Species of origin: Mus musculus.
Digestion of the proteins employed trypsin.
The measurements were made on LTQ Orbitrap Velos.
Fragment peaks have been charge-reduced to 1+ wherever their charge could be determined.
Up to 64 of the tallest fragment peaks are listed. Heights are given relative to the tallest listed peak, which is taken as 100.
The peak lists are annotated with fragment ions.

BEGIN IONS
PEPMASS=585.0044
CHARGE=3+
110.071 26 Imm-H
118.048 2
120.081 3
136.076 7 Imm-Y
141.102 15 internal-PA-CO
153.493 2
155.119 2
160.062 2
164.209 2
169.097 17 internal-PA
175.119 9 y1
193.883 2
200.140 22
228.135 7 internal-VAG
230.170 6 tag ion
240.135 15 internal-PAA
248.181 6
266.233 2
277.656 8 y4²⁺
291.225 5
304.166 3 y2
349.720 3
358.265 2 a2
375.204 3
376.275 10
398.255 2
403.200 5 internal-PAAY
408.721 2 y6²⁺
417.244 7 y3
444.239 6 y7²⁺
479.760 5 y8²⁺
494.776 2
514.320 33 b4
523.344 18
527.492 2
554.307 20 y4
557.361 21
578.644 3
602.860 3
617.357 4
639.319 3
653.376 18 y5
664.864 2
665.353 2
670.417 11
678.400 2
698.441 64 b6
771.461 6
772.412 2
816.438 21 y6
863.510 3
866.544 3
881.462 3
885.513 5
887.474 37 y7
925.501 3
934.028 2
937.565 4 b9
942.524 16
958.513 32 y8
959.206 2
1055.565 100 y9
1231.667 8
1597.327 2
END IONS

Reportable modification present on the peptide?
Yep: a TMT 6/10/11-plex tag on the N-terminus.

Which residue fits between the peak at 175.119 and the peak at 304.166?
The gap equals 129.047 and corresponds to glutamate (E), which has a residue mass of 129.043.

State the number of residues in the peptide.
15 residues long.

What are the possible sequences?
[+229.1629]-GVAGAIPAAYVHIER [confident, 99%]

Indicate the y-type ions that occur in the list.
y1, y2, y3, y4, y5, y6, y7, y8 and y9.

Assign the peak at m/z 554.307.
The signal at m/z 554.307 corresponds to y4, namely the last 4 residues (HIER), charge 1+.

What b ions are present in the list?
b4, b6 and b9.

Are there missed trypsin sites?
Zero.